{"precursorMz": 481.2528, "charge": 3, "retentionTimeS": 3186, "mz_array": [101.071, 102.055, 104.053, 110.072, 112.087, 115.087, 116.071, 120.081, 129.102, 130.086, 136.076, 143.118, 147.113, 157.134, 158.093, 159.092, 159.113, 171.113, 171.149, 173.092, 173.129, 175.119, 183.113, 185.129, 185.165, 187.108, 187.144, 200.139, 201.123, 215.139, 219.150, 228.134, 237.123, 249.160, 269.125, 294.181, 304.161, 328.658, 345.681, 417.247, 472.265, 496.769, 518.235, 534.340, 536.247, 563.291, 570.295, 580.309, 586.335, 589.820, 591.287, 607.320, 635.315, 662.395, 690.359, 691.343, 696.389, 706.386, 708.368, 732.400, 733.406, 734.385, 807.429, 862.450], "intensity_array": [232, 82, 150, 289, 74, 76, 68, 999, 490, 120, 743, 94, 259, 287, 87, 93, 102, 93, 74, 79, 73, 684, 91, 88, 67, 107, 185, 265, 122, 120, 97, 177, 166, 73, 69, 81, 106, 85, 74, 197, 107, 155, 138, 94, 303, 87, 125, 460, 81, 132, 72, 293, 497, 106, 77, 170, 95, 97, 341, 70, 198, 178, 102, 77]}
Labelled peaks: 175.119 = y1 | 304.161 = y2 | 417.247 = y3 | 580.309 = y4 | 708.368 = y5 | 807.429 = y6 | 536.247 = b4 | 635.315 = b5 | 734.385 = b6 | 862.450 = b7 | 158.093 = y1-NH3 | 690.359 = y5-H2O | 691.343 = y5-NH3 | 345.681 = y5-H2O^2+ | 518.235 = b4-H2O | 607.320 = a5 | 706.386 = a6 | 101.071 = Imm-Q | 102.055 = Imm-E | 112.087 = Imm-R-NH3 | 136.076 = Imm-Y
Best hit: RDYTVVQYLER
Conf.: 0.99
Also possible: none found
Molecular formula: C64H100N18O20
Calculated mass: 1440.7361 Da
Explained intensity: 44%
Bond coverage: 7 of 10
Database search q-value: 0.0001
Protein match: tRNA-2-methylthio-N(6)-dimethylallyladenosine synthase (miaB, Q1D5V7)
Residues: 273-283
Species: Myxococcus xanthus
Order not fixed by the main ion series: R1-T4

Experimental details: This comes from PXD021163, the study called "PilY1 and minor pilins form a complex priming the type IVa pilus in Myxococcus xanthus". The sample was sourced from Myxococcus xanthus DK 1622. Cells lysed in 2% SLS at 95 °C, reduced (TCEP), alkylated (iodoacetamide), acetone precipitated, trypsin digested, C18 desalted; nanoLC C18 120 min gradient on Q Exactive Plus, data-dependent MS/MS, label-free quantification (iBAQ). Recorded for this sample: strain: DK1622 derivative. The digest was prepared with trypsin.